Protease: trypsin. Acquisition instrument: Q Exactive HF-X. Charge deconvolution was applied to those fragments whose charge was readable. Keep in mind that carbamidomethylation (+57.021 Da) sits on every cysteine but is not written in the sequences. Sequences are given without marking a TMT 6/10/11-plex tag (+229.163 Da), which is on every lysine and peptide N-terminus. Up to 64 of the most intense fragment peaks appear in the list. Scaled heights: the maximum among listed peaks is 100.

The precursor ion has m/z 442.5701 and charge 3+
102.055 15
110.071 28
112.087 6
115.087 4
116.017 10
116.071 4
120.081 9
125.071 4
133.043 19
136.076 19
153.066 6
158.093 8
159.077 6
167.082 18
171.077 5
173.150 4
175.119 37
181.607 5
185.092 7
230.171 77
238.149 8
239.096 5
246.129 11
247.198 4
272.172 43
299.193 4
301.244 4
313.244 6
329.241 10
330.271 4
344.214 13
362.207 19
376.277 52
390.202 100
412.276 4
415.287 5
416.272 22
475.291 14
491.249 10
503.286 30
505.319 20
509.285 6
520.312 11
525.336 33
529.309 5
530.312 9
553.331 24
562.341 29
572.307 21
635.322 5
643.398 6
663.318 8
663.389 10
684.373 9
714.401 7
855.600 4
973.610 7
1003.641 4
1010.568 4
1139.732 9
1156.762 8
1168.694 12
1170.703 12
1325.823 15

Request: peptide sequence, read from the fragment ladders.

Neutral precursor mass: 1324.688 Da, from m/z 442.5701 at charge 3+.

In the y series, reading runs from the C-terminus and begins at water plus a proton (19.018):
y1 376.277: +357.259 = K(+229.16)
y2 505.319: +129.042 = E
y3 562.341: +57.022 = G
y4 663.389: +101.048 = T
Last y ion to MH+: 662.31 = a gap of unknown composition

b ions, from the N-terminus, starting at a proton (1.007):
b1 390.202: +389.195 = C(+57.02) with the terminal +229.16
b2 503.286: +113.084 = L/I
b3 663.318: +160.032 = C(+57.02)

So the match is CLCTGEK, and its mass works out to 1324.688 Da. The masses do not tell L from I, so that choice is not read from the ladders.

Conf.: 99%
Annotation: 102.055 immonium E; 133.043 immonium C(cam); 230.171 intact tag; 362.207 a(1); 376.277 y(1); 390.202 b(1); 475.291 a(2); 503.286 b(2); 505.319 y(2); 562.341 y(3); 635.322 a(3); 663.318 b(3); 663.389 y(4)